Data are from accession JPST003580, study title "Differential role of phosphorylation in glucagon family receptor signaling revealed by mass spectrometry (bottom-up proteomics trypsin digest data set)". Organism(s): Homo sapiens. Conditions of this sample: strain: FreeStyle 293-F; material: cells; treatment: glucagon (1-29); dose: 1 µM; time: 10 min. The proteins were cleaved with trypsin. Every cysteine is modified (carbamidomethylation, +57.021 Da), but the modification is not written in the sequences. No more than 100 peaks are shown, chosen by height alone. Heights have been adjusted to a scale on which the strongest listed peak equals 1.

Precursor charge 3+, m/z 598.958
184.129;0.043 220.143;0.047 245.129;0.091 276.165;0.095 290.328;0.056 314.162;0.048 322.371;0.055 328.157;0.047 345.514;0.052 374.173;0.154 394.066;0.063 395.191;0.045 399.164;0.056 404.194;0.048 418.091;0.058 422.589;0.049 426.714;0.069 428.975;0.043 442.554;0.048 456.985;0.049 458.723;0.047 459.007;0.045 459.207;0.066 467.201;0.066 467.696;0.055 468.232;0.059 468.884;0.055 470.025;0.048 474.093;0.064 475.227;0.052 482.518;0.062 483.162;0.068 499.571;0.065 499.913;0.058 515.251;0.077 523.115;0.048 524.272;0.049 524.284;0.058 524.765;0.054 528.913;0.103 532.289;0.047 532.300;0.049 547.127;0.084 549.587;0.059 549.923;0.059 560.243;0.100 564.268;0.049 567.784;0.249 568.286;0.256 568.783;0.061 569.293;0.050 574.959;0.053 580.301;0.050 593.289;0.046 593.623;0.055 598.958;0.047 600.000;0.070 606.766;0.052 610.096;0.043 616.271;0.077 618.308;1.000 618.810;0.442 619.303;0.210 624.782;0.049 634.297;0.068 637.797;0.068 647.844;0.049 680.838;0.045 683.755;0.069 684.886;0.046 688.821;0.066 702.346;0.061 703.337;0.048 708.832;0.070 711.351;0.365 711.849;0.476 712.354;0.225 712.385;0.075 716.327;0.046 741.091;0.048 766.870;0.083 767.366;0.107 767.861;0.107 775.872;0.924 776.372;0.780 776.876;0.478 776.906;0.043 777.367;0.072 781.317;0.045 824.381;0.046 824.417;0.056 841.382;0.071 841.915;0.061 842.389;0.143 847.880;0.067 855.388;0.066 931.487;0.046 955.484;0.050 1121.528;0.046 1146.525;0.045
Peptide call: LMEWTSLQNMRETR (99%)
Mods: none; Calculated monoisotopic mass: 1793.8553 Da; Matched intensity: 60%; Bonds covered: 7 of 13; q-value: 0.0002; Source protein: Serpin B3 (SERPINB3, P29508); Protein positions: 266-279; Species: Homo sapiens; Observed mass: 1793.852 Da; Order taken from the database: L7-E12, T13-R14
Annotation:
| m/z | ion |
|---|---|
| 618.308 | y10 2+ |
| 775.872 | y12 2+ |
| 776.372 | y12 2+ isotope |
| 776.876 | y12 2+ 2nd isotope |
| 711.849 | y11 2+ isotope |
| 618.810 | y10 2+ isotope |
| 711.351 | y11 2+ |
| 568.286 | y9 2+ isotope |
| 567.784 | y9 2+ |
| 712.354 | y11 2+ 2nd isotope |
| 374.173 | b3 |
| 767.366 | y12-NH3 2+ |
| 767.861 | y12-NH3 2+ isotope |
| 560.243 | b4 |
| 276.165 | y2 |
| 245.129 | b2 |
| 766.870 | y12-H2O 2+ |
| 841.382 | y13 2+ |
| 459.207 | y7-NH3 2+ |
| 568.783 | y9 2+ 2nd isotope |
| 702.346 | y11-H2O 2+ |
| 593.623 | precursor-NH3 3+ isotope |
| 524.272 | y8 2+ |
| 458.723 | y7-H2O 2+ |
| 598.958 | precursor 3+ |
| 593.289 | precursor-NH3 3+ |
| 395.191 | y6-NH3 2+ |